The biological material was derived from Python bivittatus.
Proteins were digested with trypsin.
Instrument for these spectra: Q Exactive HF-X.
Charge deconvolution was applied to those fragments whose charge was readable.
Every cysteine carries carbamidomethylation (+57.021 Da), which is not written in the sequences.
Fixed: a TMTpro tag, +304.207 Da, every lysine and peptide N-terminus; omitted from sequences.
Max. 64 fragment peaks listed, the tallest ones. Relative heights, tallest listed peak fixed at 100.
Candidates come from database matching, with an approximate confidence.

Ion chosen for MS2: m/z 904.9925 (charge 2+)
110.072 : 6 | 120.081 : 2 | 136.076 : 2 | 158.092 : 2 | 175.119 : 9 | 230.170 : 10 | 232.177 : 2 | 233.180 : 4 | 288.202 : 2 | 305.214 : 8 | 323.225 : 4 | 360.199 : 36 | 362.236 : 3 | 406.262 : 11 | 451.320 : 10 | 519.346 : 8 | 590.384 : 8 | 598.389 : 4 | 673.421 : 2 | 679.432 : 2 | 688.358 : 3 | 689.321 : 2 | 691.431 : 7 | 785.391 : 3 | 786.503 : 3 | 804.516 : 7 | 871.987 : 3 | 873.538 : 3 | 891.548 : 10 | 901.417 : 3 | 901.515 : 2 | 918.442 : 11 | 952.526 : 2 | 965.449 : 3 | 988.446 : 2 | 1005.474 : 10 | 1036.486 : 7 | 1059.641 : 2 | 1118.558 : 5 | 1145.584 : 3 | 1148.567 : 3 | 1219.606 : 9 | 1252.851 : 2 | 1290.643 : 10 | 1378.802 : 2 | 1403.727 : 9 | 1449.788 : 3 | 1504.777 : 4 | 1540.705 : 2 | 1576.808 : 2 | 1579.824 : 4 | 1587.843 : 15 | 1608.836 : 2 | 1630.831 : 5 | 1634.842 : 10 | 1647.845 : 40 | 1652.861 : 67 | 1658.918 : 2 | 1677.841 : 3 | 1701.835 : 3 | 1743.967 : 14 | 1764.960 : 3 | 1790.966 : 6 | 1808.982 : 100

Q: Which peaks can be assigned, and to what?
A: y1 (175.119), y3 (360.199), y8 (918.442), y9 (1005.474), y10 (1118.558), y11 (1219.606), y12 (1290.643), y13 (1403.727), b1 (406.262), b2 (519.346), b3 (590.384), b4 (691.431), b5 (804.516), b6 (891.548), b8 (1059.641), b11 (1449.788), y1-NH3 (158.092), y8-NH3 (901.417), y9-NH3 (988.446), b4-H2O (673.421), b5-H2O (786.503), b6-H2O (873.538), parent (1808.982), immonium F (120.081), cleaved tag (305.214)

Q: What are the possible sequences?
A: TLATLSPAFQDGQR [high, 99%]

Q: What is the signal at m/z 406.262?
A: The peak at m/z 406.262 is assigned to b1, which represents the first residue (T), charge 1+.

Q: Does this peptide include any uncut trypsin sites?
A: Missed cleavages: none.